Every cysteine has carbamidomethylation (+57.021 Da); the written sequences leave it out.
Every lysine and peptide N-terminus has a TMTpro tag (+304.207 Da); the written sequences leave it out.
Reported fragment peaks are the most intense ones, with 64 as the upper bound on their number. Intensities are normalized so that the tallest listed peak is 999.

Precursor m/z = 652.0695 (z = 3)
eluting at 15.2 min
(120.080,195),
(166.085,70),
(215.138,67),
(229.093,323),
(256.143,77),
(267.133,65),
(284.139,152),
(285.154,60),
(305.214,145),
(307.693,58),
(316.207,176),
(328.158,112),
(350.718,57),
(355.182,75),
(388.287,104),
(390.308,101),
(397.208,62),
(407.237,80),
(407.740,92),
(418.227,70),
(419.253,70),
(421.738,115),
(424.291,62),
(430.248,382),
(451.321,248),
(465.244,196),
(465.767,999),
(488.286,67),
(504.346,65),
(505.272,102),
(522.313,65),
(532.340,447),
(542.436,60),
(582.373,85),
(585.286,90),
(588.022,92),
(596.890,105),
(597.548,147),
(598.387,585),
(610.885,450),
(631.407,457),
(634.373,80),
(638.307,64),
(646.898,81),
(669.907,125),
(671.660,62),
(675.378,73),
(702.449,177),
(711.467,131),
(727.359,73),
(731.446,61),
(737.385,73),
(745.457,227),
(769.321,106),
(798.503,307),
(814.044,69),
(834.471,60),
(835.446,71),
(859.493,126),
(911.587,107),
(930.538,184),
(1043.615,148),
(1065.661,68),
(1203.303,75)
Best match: NLVNNALLSIFK
Reliability: almost certain
Modified residues: only the fixed ones
Monoisotopic mass: 1953.1908 Da
Mass error: -2.1 ppm
Source protein: Apoptosis inhibitor 5 (API5, Q9BZZ5)
Position in protein: 115-126
Protein's organism: Homo sapiens
Order not shown by the fragments: none
Peak annotations: 120.080 -> Imm-F; 305.214 -> intact tag; 328.158 -> int. VNN; 419.253 -> b1; 451.321 -> y1; 504.346 -> a2; 532.340 -> b2; 598.387 -> y2; 631.407 -> b3; 711.467 -> y3; 745.457 -> b4; 798.503 -> y4; 859.493 -> b5; 911.587 -> y5; 930.538 -> b6; 1043.615 -> b7

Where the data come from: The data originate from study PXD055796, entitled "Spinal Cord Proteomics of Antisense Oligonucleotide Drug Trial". Sample: Homo sapiens. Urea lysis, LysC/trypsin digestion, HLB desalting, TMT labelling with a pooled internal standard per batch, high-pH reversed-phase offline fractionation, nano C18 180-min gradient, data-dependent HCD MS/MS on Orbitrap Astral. The sample: run type: fraction series; material: spinal cord tissue; extract: high-pH reversed-phase peptide fraction; fraction: 57. Digested with trypsin. MS2 spectra: HCD, acquired on Orbitrap Astral.